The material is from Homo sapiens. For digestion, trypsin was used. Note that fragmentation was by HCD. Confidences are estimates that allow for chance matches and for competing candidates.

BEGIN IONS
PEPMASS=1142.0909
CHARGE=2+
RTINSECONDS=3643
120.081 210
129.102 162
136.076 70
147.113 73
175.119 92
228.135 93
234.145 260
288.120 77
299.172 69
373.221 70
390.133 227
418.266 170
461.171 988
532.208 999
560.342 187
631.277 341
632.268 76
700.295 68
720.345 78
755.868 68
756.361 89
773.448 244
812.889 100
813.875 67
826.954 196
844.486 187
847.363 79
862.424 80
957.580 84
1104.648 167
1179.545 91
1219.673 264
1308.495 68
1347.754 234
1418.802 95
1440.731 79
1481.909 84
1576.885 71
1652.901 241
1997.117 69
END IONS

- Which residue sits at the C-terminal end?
  It is lysine (K).

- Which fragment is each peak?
  147.11 -> y1 +K, 234.15 -> y2 +S, 418.27 -> y4 +AI, 560.34 -> y6 +AA, 773.45 -> y9 +GGV, 844.49 -> y10 +A, 957.58 -> y11 +L, 1104.65 -> y12 +F, 1219.67 -> y13 +D, 1347.75 -> y14 +K, 1418.80 -> y15 +A, 1652.90 -> y17 +SF, 826.95 -> y17^2, 390.13 -> b3 +[+42.0106]-MTD, 461.17 -> b4 +A, 532.21 -> b5 +A, 631.28 -> b6 +V, 1179.55 -> b11, 720.35 -> b13^2 +FL, 755.87 -> b14^2 +A, 812.89 -> b16^2 +GG, 862.42 -> b17^2 +V, 129.10 -> y1-H2O, 700.30 -> b7-H2O, 847.36 -> b8-H2O, 228.14 -> int. GVA, 288.12 -> int. TDA, 299.17 -> int. LAGG, 120.08 -> F immonium

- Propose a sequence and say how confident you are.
  #1 [+42.0106]-MTDAAVSFAKDFLAGGVAAAISK, probability 0.99

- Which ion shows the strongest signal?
  m/z 532.208 is labelled b5, which refers to the first 5 residues (MTDAA), charge 1+.

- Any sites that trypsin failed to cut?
  1 (after K10).

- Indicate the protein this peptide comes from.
  ADP/ATP translocase 2 (SLC25A5, P05141), residues 1 to 23.